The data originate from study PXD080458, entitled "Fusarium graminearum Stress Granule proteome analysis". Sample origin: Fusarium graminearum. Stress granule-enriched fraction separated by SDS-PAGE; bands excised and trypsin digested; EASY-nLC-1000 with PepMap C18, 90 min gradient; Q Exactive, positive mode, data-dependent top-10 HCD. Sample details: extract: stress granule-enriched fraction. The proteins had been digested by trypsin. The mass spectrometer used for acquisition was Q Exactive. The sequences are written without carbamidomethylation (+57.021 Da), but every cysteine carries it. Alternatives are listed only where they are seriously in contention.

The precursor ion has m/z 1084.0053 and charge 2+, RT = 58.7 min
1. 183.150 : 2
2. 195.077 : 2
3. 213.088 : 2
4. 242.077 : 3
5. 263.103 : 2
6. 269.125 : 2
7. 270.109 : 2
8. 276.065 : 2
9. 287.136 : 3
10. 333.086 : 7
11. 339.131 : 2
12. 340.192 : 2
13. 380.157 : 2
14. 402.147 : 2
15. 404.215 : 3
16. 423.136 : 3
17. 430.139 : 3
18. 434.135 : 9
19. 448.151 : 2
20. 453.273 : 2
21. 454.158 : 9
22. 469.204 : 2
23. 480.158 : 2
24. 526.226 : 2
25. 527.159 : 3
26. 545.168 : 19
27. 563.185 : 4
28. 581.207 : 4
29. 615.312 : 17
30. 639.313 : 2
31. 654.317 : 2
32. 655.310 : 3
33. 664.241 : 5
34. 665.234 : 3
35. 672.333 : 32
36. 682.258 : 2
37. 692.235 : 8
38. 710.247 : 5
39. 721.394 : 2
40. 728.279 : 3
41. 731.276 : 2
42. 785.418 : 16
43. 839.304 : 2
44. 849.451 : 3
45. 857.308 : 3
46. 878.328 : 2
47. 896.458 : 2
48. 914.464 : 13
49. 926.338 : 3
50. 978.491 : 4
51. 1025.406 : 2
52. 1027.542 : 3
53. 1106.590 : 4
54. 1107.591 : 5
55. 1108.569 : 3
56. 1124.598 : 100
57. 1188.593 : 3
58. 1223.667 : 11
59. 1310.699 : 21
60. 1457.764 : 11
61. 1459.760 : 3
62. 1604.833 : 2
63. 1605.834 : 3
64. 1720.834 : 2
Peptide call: ETGCDFFSVPIELGPNGAEK
Certainty: 99%
Alternatives: -
Explained intensity: 80% | Bond coverage: 12 of 19 | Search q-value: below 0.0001 | Protein match: Malate dehydrogenase (FUG_LOCUS477641, A0A2H3HF96) | Measured neutral mass: 2165.996 Da | Stretches of unproven order: E1-C4, P15-N16, G17-K20
Identified fragments:
- y4, 404.215
- y6, 615.312
- y7, 672.333
- y8, 785.418
- y9, 914.464
- y10, 1027.542
- y11, 1124.598
- y12, 1223.667
- y13, 1310.699
- y14, 1457.764
- y15, 1604.833
- b4, 448.151
- b6, 710.247
- y7-H2O, 654.317
- y7-NH3, 655.310
- y9-H2O, 896.458
- y11-H2O, 1106.590
- b2-H2O, 213.088
- b3-H2O, 270.109
- b4-H2O, 430.139
- b5-H2O, 545.168
- b6-H2O, 692.235
- b7-H2O, 839.304
- b8-H2O, 926.338
- b9-H2O, 1025.406
- DF internal, 263.103
- GPN internal, 269.125
- CD internal, 276.065
- GCD internal, 333.086
- CDF internal, 423.136
- TGCD internal, 434.135
- PIEL internal, 453.273
- PNGAE internal, 469.204
- GCDF internal, 480.158
- y11-H2O iso1, 1107.591
- y15 iso1, 1605.834